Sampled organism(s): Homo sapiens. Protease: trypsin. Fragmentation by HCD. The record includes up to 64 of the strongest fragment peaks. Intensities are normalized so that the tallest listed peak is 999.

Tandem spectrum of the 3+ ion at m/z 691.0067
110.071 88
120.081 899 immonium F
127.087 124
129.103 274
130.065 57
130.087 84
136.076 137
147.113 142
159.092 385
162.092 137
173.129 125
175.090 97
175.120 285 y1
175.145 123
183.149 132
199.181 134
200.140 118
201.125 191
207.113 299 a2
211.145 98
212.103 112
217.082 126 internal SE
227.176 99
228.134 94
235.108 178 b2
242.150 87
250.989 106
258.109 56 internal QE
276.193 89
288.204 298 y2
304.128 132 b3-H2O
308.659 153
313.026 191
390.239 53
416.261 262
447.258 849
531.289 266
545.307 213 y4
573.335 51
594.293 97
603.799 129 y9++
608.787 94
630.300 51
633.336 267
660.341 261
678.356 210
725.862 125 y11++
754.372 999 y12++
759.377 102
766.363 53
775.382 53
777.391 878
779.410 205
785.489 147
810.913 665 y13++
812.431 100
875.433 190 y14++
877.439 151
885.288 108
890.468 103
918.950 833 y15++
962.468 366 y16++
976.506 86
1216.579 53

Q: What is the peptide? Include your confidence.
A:
1) FSSELGMIFNERDQELR (confidence 0.99)

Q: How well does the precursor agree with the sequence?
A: The error is +6.9 ppm, given a calculated m/z of 691.0020.